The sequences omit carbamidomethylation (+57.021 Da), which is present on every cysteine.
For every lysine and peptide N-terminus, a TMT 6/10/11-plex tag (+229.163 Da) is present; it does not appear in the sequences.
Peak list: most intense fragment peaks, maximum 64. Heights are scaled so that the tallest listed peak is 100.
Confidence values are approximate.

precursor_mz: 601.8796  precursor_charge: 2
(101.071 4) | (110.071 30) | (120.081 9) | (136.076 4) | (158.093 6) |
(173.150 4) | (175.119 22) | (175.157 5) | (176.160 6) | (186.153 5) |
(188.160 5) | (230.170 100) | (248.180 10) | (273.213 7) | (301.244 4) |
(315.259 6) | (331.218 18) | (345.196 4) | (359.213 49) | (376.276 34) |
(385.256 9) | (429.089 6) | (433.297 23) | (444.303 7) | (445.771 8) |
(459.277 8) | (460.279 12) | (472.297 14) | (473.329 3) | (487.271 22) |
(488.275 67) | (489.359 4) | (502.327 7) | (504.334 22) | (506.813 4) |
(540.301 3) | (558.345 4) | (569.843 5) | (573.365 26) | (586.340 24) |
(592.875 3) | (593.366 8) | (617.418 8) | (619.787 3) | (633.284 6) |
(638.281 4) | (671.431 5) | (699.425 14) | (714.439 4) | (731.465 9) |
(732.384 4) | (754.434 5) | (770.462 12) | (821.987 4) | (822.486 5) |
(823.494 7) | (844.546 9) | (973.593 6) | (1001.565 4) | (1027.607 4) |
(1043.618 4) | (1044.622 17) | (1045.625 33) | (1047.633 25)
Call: ELNLAGK [0.99]
Modified residues: only the fixed ones | Chemical formula: C48[13C]8H97N11[15N]2O15 | Precursor error: +0.9 ppm | Share of listed intensity explained: 45% | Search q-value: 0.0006 | Residues whose order the peaks leave open: none
Assignments: cleaved tag (230.170), a1 (331.218), b1 (359.213), y1 (376.276), y2 (433.297), a2 (444.303), b2 (472.297), y3 (504.334), a3 (558.345), b3 (586.340), prec-H2O^2 (592.875), prec-NH3^2 (593.366), y4 (617.418), a4 (671.431), b4 (699.425), y5-NH3 (714.439), y5 (731.465), b5 (770.462), y6 (844.546)

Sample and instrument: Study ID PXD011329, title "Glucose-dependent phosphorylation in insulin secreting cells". The sample analysed here came from Rattus norvegicus. Recorded for this sample: strain: INS-1E; material: cell lysate; medium: Krebs-Ringer bicarbonate HEPES buffer; multiplexed conditions: high glucose 16.7 mM and low glucose 2.5 mM at 5, 30 and 60 min. Digestion enzyme: trypsin. These spectra were measured on LTQ Orbitrap Elite.